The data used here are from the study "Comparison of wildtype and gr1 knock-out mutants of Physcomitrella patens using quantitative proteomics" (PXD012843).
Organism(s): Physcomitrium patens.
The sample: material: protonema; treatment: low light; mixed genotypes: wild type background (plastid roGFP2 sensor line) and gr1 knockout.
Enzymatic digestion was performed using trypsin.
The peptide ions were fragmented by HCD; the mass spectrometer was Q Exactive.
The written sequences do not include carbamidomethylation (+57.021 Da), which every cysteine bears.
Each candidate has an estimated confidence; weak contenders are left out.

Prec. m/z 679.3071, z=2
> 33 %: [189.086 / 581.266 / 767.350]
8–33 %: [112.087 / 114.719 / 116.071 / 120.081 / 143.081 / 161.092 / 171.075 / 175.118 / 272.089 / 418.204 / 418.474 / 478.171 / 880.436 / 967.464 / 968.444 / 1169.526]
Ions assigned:
mz,ion
175.118,y1
418.204,y4
581.266,y5
767.350,y6
880.436,y7
967.464,y8
1169.526,y10
189.086,b2
478.171,b5
171.075,b2-H2O
161.092,a2
112.087,imm R-NH3
Rank 1: STSDSIWYGADR
Estimated confidence: very strong
PTMs: none
Chemical formula: C58H84N16O22
Monoisotopic mass: 1356.5946 Da
Precursor mass error: +3.7 ppm
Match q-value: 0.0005
Protein match: Chlorophyll a-b binding protein, chloroplastic (LOC112274124, A9RT62)
Neutral mass: 1356.600 Da